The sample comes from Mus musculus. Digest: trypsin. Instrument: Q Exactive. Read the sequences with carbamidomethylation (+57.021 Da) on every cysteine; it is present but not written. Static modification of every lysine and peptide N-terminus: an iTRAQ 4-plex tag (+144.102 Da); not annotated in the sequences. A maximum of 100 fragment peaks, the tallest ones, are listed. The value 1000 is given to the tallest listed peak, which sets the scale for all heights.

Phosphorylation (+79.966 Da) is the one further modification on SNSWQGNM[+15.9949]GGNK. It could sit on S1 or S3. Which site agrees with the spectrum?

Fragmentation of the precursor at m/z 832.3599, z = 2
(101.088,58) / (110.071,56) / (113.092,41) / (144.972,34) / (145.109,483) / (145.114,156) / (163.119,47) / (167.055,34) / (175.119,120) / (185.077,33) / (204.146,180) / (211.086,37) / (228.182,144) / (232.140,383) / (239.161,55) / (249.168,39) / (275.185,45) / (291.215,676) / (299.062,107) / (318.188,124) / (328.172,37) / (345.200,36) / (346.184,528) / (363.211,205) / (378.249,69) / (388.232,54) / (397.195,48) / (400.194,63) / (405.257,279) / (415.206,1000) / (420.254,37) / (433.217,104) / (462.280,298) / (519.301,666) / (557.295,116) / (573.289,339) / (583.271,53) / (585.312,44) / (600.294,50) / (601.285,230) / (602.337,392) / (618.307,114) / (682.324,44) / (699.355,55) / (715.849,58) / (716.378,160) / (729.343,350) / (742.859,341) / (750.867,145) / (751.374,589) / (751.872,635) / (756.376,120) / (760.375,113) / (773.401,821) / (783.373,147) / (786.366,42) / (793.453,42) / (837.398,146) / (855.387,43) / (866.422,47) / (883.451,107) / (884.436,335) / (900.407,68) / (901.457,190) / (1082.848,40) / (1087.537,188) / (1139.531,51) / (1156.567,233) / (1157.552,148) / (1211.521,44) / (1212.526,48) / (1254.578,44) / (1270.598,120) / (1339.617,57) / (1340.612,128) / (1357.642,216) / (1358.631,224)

Supporting ion data: b1 at 232.140 and b2 at 346.184. Fit: S3, not S1. Site assignment: S3 (SNS[+79.9663]WQGNM[+15.9949]GGNK).

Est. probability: 99%
Assignments: 145.11 is tag ion, 204.15 is a1, 232.14 is b1, 291.22 is y1, 318.19 is a2, 328.17 is b2-H2O, 346.18 is b2, 388.23 is y2-NH3, 405.26 is y2, 415.21 is b3-H3PO4, 462.28 is y3, 519.30 is y4, 601.29 is b4-H3PO4, 602.34 is y5-CH4SO, 716.38 is y6-CH4SO, 729.34 is b5-H3PO4, 773.40 is y7-CH4SO, 783.37 is parent-H3PO4 2+, 786.37 is b6-H3PO4, 837.40 is y7, 900.41 is b7-H3PO4, 901.46 is y8-CH4SO, 1087.54 is y9-CH4SO